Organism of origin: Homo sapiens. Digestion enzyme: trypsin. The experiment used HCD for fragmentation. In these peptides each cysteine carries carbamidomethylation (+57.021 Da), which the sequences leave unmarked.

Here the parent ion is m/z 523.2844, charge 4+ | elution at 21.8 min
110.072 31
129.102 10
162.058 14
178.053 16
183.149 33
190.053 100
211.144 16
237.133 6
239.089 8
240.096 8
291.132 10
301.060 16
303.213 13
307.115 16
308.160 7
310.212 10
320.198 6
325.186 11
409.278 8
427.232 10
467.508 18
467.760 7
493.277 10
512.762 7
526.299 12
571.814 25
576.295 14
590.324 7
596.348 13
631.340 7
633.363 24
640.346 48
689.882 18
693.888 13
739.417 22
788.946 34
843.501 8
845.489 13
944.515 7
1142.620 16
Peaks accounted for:
190.053  b1
640.346  y13 2+
788.946  y16 2+
183.149  int. PI-CO
110.072  H immonium
571.814  y12 2+
633.363  y5
739.417  y15 2+
689.882  y14 2+
1142.620  y12
211.144  int. PI
162.058  a1
596.348  y18 3+
845.489  y17 2+
303.213  y2
526.299  y16 3+
325.186  int. NPI
129.102  y1-H2O
427.232  y13 3+
493.277  y15 3+
310.212  int. PIV
843.501  y7
409.278  int. PIVV
240.096  b2-CH4SO
631.340  y13-H2O 2+
237.133  int. VH
Peptide candidates:
  (ac)-M(ox)NPIVVVHGGGAGPISKDRK - confident, 99%
Mass error: -0.8 ppm | Intensity explained: 77% | Backbone bonds with an ion: 11 of 19 | Protein's organism: Homo sapiens